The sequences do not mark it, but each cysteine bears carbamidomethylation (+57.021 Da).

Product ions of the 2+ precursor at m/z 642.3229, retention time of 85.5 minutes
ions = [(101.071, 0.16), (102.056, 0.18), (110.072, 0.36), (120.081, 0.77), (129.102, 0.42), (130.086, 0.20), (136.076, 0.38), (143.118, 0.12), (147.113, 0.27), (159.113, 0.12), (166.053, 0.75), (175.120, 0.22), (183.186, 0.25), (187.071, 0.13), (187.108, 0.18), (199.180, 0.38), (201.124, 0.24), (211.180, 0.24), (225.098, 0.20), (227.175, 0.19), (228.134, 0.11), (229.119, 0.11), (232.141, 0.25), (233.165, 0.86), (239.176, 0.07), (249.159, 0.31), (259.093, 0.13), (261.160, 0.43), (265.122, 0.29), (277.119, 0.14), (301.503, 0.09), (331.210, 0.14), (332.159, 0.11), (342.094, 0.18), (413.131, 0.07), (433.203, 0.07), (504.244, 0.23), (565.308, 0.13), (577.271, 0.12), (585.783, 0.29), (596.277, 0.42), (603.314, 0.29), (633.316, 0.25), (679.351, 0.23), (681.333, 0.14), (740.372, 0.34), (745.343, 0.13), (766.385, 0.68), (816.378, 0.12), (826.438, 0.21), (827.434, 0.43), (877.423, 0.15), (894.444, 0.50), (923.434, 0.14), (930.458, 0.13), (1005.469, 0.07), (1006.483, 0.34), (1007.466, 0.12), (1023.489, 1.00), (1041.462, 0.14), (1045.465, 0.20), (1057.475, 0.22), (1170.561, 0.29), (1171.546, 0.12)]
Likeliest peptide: IFEQSNSFVGR (prob. 99%)
Chemical formula: C57H86N16O18 | Theoretical neutral mass: 1282.6306 Da | Precursor error: +0.5 ppm | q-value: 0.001 | Protein's organism: Gallus gallus | Termini: one end was not made by the enzyme
Fragment ions: 101.07 is Imm-Q, 102.06 is Imm-E, 120.08 is Imm-F, 175.12 is y1+, 232.14 is y2+, 233.17 is a2+, 261.16 is b2+, 331.21 is y3+, 565.31 is y5+, 577.27 is y10-NH3++, 585.78 is y10++, 633.32 is parent-H2O++, 679.35 is y6+, 766.39 is y7+, 877.42 is y8-NH3+, 894.44 is y8+, 1005.47 is y9-H2O+, 1023.49 is y9+, 1170.56 is y10+

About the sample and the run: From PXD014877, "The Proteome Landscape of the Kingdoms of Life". A survey of the proteomes of about 100 taxonomically diverse organisms from all kingdoms of life (bacteria, archaea, protists, fungi, plants, animals), measured with one standardized workflow using a microstructured chromatography column. Eukaryotic digests were split into 8 high-pH reversed-phase fractions, while prokaryotes were measured as single runs. The data are used to compare proteome composition across species and to train peptide property prediction. Recorded for this sample: organism: Gallus gallus; fraction: high-pH fraction 7. The protein sample was treated with trypsin for digestion. Mass spectrometer Q Exactive, fragmentation HCD.